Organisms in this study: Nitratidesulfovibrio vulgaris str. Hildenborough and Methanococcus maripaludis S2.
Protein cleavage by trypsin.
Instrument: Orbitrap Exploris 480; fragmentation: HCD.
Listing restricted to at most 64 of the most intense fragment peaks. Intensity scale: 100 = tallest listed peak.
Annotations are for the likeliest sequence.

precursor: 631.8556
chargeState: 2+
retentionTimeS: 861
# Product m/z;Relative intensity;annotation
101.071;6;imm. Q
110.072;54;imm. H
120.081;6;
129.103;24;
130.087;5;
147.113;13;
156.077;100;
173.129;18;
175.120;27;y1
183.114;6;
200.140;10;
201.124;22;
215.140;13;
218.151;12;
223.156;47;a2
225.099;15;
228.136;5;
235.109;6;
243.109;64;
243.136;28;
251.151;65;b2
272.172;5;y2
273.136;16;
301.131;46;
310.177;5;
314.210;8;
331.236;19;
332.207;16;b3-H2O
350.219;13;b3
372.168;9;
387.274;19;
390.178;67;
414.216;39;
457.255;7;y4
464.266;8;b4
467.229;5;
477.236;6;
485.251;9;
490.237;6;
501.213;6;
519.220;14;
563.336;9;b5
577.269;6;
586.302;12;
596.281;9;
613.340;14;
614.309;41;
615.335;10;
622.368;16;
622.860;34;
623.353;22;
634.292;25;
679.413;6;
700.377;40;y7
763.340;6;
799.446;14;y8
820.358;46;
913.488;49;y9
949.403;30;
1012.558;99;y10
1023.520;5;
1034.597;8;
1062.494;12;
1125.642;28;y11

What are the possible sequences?
HLVNVGSVGQPR [secure]
Probable second peptide in the scan: SLLEGEGSSGGGGR (2+), giving 201.124 [b2] | 314.210 [b3] | 490.237 [y6] | 577.269 [y7] | 634.292 [y8] | 763.340 [y9] | 820.358 [y10] | 949.403 [y11]